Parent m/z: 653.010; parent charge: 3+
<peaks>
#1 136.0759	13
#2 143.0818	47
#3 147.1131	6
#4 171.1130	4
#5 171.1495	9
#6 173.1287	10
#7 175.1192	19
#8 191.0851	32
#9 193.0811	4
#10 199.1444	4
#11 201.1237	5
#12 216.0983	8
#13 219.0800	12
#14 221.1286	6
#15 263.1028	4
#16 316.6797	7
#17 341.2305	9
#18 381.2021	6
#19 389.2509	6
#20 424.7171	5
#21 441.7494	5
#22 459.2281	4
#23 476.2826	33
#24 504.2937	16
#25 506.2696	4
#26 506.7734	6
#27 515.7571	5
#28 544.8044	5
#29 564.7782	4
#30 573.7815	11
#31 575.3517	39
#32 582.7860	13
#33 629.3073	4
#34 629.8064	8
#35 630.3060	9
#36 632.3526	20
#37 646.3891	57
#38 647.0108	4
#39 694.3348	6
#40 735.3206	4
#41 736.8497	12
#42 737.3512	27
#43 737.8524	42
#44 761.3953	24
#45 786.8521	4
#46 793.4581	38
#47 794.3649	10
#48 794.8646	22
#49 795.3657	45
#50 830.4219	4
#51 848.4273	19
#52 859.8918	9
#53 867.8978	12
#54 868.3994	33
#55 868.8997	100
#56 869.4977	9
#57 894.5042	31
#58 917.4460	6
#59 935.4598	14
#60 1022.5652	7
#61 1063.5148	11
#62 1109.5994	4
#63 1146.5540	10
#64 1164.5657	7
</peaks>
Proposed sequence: RIAYQESSQTFAVSTLR (99%)
Formula: C85H137N25O28 | Calculated mass: 1956.0065 Da | Backbone bonds with an ion: 13 of 16 | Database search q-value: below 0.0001 | Precursor neutral mass: 1956.008 Da | Residues whose order the peaks leave open: R1-A3, T15-L16
Fragment assignments:
<peaks>
#1 136.0759	13 = imm(Y)
#2 143.0818	47 = none
#3 147.1131	6 = none
#4 171.1130	4 = internal AV
#5 171.1495	9 = none
#6 173.1287	10 = none
#7 175.1192	19 = y1
#8 191.0851	32 = none
#9 193.0811	4 = none
#10 199.1444	4 = none
#11 201.1237	5 = none
#12 216.0983	8 = internal SQ
#13 219.0800	12 = none
#14 221.1286	6 = none
#15 263.1028	4 = none
#16 316.6797	7 = b5^2+
#17 341.2305	9 = b3
#18 381.2021	6 = b6^2+
#19 389.2509	6 = y3
#20 424.7171	5 = b7^2+
#21 441.7494	5 = none
#22 459.2281	4 = b8-H2O^2+
#23 476.2826	33 = y4
#24 504.2937	16 = b4
#25 506.2696	4 = none
#26 506.7734	6 = none
#27 515.7571	5 = none
#28 544.8044	5 = none
#29 564.7782	4 = none
#30 573.7815	11 = b10-H2O^2+
#31 575.3517	39 = y5
#32 582.7860	13 = b10^2+
#33 629.3073	4 = none
#34 629.8064	8 = none
#35 630.3060	9 = none
#36 632.3526	20 = b5
#37 646.3891	57 = y6
#38 647.0108	4 = precursor-H2O^3+
#39 694.3348	6 = none
#40 735.3206	4 = none
#41 736.8497	12 = none
#42 737.3512	27 = none
#43 737.8524	42 = none
#44 761.3953	24 = b6
#45 786.8521	4 = none
#46 793.4581	38 = y7
#47 794.3649	10 = none
#48 794.8646	22 = none
#49 795.3657	45 = none
#50 830.4219	4 = b7-H2O
#51 848.4273	19 = b7
#52 859.8918	9 = none
#53 867.8978	12 = none
#54 868.3994	33 = none
#55 868.8997	100 = none
#56 869.4977	9 = none
#57 894.5042	31 = y8
#58 917.4460	6 = b8-H2O
#59 935.4598	14 = b8
#60 1022.5652	7 = y9
#61 1063.5148	11 = b9
#62 1109.5994	4 = y10
#63 1146.5540	10 = b10-H2O
#64 1164.5657	7 = b10
</peaks>

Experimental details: Sampled organism(s): Drosophila melanogaster. Enzyme used for proteolysis: trypsin. Fragmentation: HCD; instrument: Q Exactive Plus.